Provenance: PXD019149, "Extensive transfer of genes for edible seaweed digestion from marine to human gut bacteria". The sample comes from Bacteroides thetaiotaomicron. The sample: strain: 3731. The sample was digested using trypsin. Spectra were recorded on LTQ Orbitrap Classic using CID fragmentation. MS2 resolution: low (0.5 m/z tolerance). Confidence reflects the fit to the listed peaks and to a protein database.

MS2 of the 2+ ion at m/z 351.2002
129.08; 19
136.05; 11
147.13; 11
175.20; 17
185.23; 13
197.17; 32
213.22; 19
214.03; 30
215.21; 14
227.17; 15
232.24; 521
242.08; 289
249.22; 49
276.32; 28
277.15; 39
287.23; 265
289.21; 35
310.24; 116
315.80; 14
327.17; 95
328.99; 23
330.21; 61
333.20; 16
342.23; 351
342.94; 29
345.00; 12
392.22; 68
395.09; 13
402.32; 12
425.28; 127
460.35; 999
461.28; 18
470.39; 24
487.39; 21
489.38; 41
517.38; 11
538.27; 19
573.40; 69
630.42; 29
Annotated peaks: 460.35 is y4, 232.24 is y2, 342.23 is parent-H2O^2, 242.08 is b3, 287.23 is y5^2, 573.40 is y5, 330.21 is y3-NH3, 630.42 is y6, 470.39 is b5, 461.28 is y4 M+1, 175.20 is y1
First choice: AGIIN(deam)GR
Certainty: 99%
Elemental formula: C29H52N10O10 | Calculated mass: 700.3868 Da | Bond coverage: 5 of 6 | Organism: Bacteroides thetaiotaomicron | Stretches of unproven order: I4-N5